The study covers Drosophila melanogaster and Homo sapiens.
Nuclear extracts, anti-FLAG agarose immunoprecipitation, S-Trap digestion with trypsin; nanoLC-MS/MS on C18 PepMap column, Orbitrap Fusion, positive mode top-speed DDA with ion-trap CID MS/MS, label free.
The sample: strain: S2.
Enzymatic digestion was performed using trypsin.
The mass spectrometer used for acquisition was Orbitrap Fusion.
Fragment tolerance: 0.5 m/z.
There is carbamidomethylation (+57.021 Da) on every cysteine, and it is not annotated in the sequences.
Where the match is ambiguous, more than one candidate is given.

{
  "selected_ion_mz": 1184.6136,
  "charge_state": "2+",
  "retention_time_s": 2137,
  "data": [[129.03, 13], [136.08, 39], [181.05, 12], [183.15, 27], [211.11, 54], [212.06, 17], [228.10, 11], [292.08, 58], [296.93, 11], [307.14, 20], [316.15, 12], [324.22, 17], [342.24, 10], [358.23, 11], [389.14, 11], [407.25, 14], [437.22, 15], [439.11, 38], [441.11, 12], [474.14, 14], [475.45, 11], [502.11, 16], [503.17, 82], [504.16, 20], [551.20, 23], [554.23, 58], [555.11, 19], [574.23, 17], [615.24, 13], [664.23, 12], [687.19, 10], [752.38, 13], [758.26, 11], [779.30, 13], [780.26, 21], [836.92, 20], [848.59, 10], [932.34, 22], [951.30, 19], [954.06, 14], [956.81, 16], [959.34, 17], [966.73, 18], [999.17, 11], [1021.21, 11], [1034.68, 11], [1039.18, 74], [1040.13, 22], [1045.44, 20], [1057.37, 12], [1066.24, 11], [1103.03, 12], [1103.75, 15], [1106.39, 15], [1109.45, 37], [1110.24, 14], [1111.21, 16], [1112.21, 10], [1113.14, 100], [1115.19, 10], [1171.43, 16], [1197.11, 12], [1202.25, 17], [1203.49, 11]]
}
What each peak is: y1-H2O at 129.03 | b2 at 292.08 | y2 at 307.14 | b3 at 389.14 | a4 at 474.14 | b4 at 502.11 | y4 at 503.17 | y4 iso1 at 504.16 | y5 at 574.23 | b5 at 615.24 | y6 at 687.19 | y19^2+ at 1039.18 | y20^2+ at 1103.03
Candidate peptides:
1) YQPLIDDPTPAILDELAPVCK [fairly confident, 90%]
Modified residues: only the fixed ones | Calculated mass: 2367.2032 Da | Precursor mass error: +4.0 ppm | Intensity explained: 27% | Bond coverage: 9 of 20 | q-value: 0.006 | Protein: Precocious dissociation of sisters 5, isoform A (pds5, A1Z8S6)